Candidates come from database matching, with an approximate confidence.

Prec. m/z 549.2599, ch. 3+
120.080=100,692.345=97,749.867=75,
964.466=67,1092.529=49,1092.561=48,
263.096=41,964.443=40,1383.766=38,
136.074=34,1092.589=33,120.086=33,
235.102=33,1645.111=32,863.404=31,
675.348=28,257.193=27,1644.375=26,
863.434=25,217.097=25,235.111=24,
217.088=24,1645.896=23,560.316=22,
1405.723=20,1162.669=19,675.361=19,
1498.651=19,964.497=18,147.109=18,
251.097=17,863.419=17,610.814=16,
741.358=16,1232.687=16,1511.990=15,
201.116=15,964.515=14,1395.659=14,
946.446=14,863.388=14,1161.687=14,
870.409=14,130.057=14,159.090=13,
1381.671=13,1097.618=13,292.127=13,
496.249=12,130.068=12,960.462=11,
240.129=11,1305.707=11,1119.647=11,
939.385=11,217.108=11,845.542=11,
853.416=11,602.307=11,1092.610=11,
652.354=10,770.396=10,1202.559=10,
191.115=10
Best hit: FDYQKTGMDNWIK
ID confidence: 0.99
Other contenders: -
Mods: none | Chemical formula: C75H108N18O22S | Cleavages seen: 9 of 12 | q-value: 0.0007 | From protein: Interferon alpha/beta receptor 1 (IFNAR1, P17181) | Neutral mass: 1644.758 Da | Stretches of unproven order: G7-M8, N10-I12
What each peak is: Imm-F (120.08); Imm-Y (136.07); y1 (147.11); Imm-W (159.09); a2 (235.11); b2 (263.10); int(YQ) (292.13); y4 (560.32); y10-NH3²⁺ (602.31); y10²⁺ (610.81); y5 (675.35); y11²⁺ (692.35); b12-H2O²⁺ (741.36); y12²⁺ (749.87); y7 (863.40); y8-H2O (946.45); y8 (964.47); y9 (1092.56); y10-H2O (1202.56); y12 (1498.65)

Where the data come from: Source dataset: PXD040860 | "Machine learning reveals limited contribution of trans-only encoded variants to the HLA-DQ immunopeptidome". The sample originates from Homo sapiens. The peptides under study were measured in the absence of a protease digestion step. The peptides were measured on TripleTOF 5600.